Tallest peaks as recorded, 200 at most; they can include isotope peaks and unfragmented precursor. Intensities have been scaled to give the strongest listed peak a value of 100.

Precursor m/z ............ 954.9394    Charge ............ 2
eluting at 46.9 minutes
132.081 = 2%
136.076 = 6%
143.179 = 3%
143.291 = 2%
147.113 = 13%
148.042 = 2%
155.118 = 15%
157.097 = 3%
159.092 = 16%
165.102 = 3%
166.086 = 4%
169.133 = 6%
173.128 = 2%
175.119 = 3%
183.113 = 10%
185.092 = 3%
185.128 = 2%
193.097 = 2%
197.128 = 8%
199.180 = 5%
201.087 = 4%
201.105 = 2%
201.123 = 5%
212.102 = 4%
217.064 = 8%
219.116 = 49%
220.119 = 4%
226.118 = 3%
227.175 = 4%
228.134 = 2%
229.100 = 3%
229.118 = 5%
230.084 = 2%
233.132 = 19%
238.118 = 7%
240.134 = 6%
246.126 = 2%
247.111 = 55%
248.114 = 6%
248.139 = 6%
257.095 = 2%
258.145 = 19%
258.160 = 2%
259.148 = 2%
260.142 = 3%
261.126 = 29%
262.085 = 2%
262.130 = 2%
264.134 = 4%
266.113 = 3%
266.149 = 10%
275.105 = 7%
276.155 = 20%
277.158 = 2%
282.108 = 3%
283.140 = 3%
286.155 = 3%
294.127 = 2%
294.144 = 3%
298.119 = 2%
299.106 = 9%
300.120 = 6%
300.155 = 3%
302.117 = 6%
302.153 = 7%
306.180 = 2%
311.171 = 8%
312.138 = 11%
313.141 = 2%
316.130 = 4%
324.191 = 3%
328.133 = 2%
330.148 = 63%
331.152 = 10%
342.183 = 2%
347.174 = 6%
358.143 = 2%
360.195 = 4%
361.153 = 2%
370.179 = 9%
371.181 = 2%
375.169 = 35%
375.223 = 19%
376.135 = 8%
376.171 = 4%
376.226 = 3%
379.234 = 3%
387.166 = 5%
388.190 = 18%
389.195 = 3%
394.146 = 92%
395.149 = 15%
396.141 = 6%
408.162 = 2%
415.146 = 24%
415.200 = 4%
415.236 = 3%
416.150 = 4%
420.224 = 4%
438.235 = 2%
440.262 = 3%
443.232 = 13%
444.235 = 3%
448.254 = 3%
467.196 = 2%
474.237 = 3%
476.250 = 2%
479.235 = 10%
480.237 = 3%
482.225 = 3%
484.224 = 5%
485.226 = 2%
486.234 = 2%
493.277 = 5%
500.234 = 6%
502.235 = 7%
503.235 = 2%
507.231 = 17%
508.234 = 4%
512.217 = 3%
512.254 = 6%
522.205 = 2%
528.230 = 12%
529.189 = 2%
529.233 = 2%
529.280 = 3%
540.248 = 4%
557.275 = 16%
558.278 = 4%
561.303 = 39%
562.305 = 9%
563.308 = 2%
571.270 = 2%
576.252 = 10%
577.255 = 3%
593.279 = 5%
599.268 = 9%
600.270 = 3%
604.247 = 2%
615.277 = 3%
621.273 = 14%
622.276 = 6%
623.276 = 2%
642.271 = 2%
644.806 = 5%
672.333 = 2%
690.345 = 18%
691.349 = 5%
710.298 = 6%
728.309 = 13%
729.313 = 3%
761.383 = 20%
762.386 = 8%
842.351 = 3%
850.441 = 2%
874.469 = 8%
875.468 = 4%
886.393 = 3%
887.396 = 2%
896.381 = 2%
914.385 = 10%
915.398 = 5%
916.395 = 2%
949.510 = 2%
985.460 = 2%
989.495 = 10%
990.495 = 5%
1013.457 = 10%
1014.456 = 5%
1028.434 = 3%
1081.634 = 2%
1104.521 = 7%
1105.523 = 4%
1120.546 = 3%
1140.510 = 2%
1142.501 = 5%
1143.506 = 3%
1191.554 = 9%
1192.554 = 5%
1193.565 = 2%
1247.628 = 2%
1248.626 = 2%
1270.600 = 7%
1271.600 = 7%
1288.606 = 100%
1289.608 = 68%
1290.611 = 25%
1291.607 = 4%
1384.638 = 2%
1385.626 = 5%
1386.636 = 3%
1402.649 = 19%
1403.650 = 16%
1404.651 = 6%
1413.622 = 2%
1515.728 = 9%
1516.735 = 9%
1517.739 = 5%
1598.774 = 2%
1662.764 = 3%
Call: M(+15.99)VM(+15.99)LNPSDDIAEWVEK
Assignment confidence: high
Modified residues: oxidation on M1 and oxidation on M3
Elemental formula: C82H129N19O29S2
Calculated monoisotopic mass: 1907.8645 Da
Bonds covered: 14 of 15
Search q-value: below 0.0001
Protein match: Fumarate hydratase class I (VSAL_I1347, B6EKE8)
Organism: Aliivibrio salmonicida
Neutral mass: 1907.864 Da
Order not fixed by the main ion series: M1-V2
Assignments:
1288.606,y11
394.146,b3
1289.608,y11 isotope
330.148,b3-CH4SO
247.111,b2
219.116,a2
561.303,y4
375.169,int M(+15.99)LN
261.126,int M(+15.99)L
1290.611,y11 2nd isotope
415.146,int PSDD
276.155,y2
761.383,y6
233.132,int M(+15.99)L-CO
1402.649,y12
258.145,y2-H2O
375.223,y3
690.345,y5
507.231,b4
1403.650,y12 isotope
557.275,b5-CH4SO
159.092,W immonium
395.149,b3 isotope
621.273,b5
147.113,y1
443.232,b4-CH4SO
528.230,int PSDDI
989.495,y8
479.235,a4
331.152,b3-CH4SO isotope
183.113,b2-CH4SO
1515.728,y13
562.305,y4 isotope
1516.735,y13 isotope
599.268,int PSDDIA
1191.554,y10
874.469,y7
762.386,y6 isotope
376.135,b3-H2O
1104.521,y9
1271.600,y11-H2O isotope
1270.600,y11-H2O
300.120,int PSD
1404.651,y12 2nd isotope
248.114,b2 isotope
622.276,b5 isotope
1517.739,y13 2nd isotope
387.166,int AEW
593.279,a5
691.349,y5 isotope
990.495,y8 isotope
1192.554,y10 isotope
644.806,y11 2+
201.123,int DI-CO
1385.626,y12-NH3
229.118,int DI
875.468,y7 isotope
508.234,b4 isotope
201.087,int AE
415.200,int EWV
558.278,b5-CH4SO isotope
220.119,a2 isotope
316.130,int EW
1105.523,y9 isotope
376.171,int M(+15.99)LN isotope
360.195,int VM(+15.99)L
212.102,int NP
1291.607,y11 3rd isotope
416.150,int PSDD isotope
474.237,int VM(+15.99)LN
1386.636,y12-NH3 isotope
286.155,int WV
600.270,int PSDDIA isotope
1662.764,y14
376.226,y3 isotope
480.237,a4 isotope
229.100,b2-H2O
157.097,int PS-CO
444.235,b4-CH4SO isotope
185.092,int PS
282.108,int PSD-H2O
300.155,int DIA
258.160,int WV-CO
529.233,int PSDDI isotope
672.333,y5-H2O
185.128,int IA
623.276,b5 2nd isotope
298.119,int EW-H2O
1598.774,y14-CH4SO
1193.565,y10 2nd isotope
262.130,int M(+15.99)L isotope
277.158,y2 isotope
486.234,int AEWV
1384.638,y12-H2O
604.247,b5-NH3
259.148,y2-H2O isotope
228.134,int LN
563.308,y4 2nd isotope

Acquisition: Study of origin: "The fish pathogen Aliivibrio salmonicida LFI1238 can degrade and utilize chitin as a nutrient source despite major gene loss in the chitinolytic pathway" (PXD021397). The sample was obtained from Aliivibrio salmonicida LFI1238. Digestion was done with trypsin. Spectra were acquired by HCD fragmentation; the instrument was Q Exactive.